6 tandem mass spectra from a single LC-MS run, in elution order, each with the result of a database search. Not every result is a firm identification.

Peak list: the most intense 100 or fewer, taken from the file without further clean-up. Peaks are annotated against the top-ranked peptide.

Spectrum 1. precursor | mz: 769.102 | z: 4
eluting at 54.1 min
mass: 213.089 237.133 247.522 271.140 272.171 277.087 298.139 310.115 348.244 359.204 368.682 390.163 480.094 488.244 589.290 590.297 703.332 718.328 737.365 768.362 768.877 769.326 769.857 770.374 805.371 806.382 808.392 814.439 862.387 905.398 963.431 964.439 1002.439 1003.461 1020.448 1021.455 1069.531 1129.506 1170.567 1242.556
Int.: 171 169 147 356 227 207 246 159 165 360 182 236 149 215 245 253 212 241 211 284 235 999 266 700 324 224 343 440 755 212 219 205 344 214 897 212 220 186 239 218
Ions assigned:
272.171	y2 +PR
359.204	y3 +S
488.244	y4 +E
589.290	y5 +T
718.328	y6 +E
805.371	y7 +S
862.387	y8 +G
963.431	y9 +T
1020.448	y10 +G
277.087	b2 +M(ox)E
390.163	b3 +L
1242.556	b24 2+
905.398	b26 3+ +TE
1002.439	y10-H2O
590.297	y5 isotope
964.439	y9 isotope
1021.455	y10 isotope
Potential peptides: {"M(ox)ELERPGGN(deam)EITRGGSTSYGTGSETESPR as its M+1 isotope": 0.75, "M(ox)ELERPGGNEITRGGSTSYGTGSETESPR as its M+2 isotope": 0.15}
Protein match: Fibrinogen alpha chain (FGA, P02671); Location: 259-287

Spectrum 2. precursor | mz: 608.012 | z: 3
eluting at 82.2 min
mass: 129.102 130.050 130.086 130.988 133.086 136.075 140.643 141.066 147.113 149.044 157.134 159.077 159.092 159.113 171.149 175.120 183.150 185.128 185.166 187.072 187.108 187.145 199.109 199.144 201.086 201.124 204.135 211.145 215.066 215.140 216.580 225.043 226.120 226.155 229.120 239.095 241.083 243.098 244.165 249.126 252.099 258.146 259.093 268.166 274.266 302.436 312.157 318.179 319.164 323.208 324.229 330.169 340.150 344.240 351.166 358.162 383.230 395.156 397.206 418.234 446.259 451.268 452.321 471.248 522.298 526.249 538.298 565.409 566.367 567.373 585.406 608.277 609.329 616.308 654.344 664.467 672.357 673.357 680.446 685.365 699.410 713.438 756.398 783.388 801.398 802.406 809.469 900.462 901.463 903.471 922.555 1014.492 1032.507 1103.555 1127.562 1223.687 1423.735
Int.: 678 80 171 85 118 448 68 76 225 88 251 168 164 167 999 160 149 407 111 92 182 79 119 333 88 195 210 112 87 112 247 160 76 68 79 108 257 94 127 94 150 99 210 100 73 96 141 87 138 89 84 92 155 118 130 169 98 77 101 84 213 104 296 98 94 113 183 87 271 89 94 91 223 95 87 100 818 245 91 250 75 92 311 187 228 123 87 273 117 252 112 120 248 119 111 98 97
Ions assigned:
147.113	y1 +K
446.259	y4 +GLE
672.357	y6 +PE
801.398	y7 +E
900.462	y8 +V
1223.687	y11 +PLL
259.093	b2 +(ac)-DT
358.162	b3 +V
471.248	b4 +I
809.469	b7 +KPL
922.555	b8 +L
129.102	y1-H2O
130.086	y1-NH3
258.146	y2-H2O
654.344	y6-H2O
783.388	y7-H2O
241.083	b2-H2O
340.150	b3-H2O
130.050	a1
330.169	a3
324.229	PLL internal
397.206	PEGL internal
452.321	IKPL internal
526.249	PEGLE internal
673.357	y6 isotope
802.406	y7 isotope
901.463	y8 isotope
Potential peptides: {"(ac)-DTVIKPLLVEPEGLEK": 0.85}
Mods: acetylation on the N-terminus; Formula: C83H140N18O27; Protein match: Alpha-2-macroglobulin (A2M, P01023); Location: 897-912

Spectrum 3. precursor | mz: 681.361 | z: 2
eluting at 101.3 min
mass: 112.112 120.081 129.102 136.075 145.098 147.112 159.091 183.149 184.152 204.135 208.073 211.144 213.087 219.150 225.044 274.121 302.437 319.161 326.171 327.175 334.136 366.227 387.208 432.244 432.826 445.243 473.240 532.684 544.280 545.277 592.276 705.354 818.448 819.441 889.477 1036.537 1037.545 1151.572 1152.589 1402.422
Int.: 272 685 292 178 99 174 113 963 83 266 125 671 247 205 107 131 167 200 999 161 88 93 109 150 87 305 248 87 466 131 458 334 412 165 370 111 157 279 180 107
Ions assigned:
147.112	y1 +K
204.135	y2 +G
319.161	y3 +D
432.244	y4 +L
592.276	y5 +C(cam)
705.354	y6 +L
818.448	y7 +L
889.477	y8 +A
445.243	y8 2+
1036.537	y9 +F
1151.572	y10 +D
211.144	b2 +(+26)-LA
326.171	b3 +D
473.240	b4 +F
544.280	b5 +A
129.102	y1-H2O
112.112	a1
183.149	a2
274.121	LC(cam) internal
387.208	LLC(cam) internal
120.081	imm. F
184.152	a2 isotope
327.175	b3 isotope
Potential peptides: {"(+26)-LADFALLC(cam)LDGK": 0.90}
Mods: an acetaldehyde adduct on the N-terminus and carbamidomethylation on C8; Protein match: Lactotransferrin (LTF, P02788); Location: 587-598

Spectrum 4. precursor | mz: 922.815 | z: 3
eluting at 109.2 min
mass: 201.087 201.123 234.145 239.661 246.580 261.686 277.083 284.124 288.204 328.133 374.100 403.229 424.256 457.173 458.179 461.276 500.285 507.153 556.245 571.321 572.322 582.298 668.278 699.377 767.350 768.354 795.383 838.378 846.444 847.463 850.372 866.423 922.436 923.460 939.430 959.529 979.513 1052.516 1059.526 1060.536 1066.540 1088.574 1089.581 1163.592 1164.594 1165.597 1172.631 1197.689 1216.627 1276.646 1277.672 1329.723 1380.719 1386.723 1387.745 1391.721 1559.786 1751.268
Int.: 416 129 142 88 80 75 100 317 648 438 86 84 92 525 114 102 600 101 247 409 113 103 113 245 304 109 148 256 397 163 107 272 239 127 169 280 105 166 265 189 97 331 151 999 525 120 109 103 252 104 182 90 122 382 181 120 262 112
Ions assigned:
288.204	y2 +LR
403.229	y3 +D
500.285	y4 +P
571.321	y5 +A
699.377	y6 +Q
846.444	y7 +F
959.529	y8 +L
1088.574	y9 +E
1216.627	y10 +Q
1329.723	y11 +L
1386.723	y12 +G
668.278	b5
767.350	b6 +V
838.378	b7 +A
939.430	b8 +T
1052.516	b9 +L
1380.719	b12 +SQL
201.123	LS internal
284.124	APD internal
572.322	y5 isotope
768.354	b6 isotope
1089.581	y9 isotope
Potential peptides: {"(carb)-HQMDLVATLSQLGLQELFQAPDLR": 0.70}

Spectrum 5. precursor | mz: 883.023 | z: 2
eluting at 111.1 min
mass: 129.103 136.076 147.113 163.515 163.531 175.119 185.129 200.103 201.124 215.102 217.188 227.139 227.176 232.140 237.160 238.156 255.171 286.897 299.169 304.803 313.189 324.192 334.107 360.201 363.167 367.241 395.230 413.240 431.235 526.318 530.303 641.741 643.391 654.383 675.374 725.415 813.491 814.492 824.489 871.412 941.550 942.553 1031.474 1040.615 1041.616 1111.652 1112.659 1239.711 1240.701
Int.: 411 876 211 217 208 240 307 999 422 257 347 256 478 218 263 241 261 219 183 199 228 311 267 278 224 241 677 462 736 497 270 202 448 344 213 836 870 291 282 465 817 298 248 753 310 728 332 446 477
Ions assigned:
175.119	y1 +R
232.140	y2 +G
360.201	y3 +Q
431.235	y4 +A
530.303	y5 +V
643.391	y6 +L
813.491	y8 +GL
941.550	y9 +Q
1040.615	y10 +V
1111.652	y11 +A
1239.711	y12 +Q
255.171	b2 +(ac)-VL
413.240	b4 +SA
526.318	b5 +L
654.383	b6 +Q
725.415	b7 +A
824.489	b8 +V
237.160	b2-H2O
324.192	b3-H2O
395.230	b4-H2O
227.176	a2
185.129	AL internal
200.103	QA internal
201.124	LS internal
299.169	QAV internal
313.189	ALQ internal
814.492	y8 isotope
942.553	y9 isotope
1041.616	y10 isotope
1112.659	y11 isotope
Potential peptides: {"(ac)-VLSALQAVQGLLVAQGR": 0.85}
Mods: acetylation on the N-terminus; Formula: C78H137N23O23; Protein match: Angiotensinogen (AGT, P01019); Location: 171-187

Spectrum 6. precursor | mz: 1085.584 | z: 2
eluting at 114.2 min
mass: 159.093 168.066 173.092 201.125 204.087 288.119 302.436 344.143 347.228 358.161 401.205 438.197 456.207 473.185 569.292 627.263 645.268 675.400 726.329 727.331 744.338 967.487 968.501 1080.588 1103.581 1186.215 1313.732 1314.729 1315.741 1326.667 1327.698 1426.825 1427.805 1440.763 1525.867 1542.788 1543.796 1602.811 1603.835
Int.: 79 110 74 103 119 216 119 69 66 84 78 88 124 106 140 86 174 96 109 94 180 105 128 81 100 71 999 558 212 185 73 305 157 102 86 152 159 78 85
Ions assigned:
347.228	y3 +LSK
675.400	y6 +TNI
1103.581	y10
1313.732	y12 +PL
1426.825	y13 +L
1525.867	y14 +V
173.092	b2 +TA
288.119	b3 +D
401.205	b4 +L
645.268	b6 +ED
744.338	b7 +V
627.263	b6-H2O
726.329	b7-H2O
201.125	LS internal
344.143	EDV internal
358.161	DLE internal
473.185	DLED internal
727.331	b7-H2O isotope
1314.729	y12 isotope
1315.741	y12 2nd isotope
Potential peptides: {"TADLEDVLPLAEDITNILSK": 0.90}
Mods: none; Formula: C95H160N22O35; Protein match: Vitamin D-binding protein (GC, P02774); Location: 245-264

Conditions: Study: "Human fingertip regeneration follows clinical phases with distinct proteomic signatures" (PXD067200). The sample was prepared from Homo sapiens. Experimental condition: material: wound fluid; clinical group: fingertip amputation wound; treatment: silicone finger cap. Proteins were cut into peptides with trypsin. Instrument used: Q Exactive HF.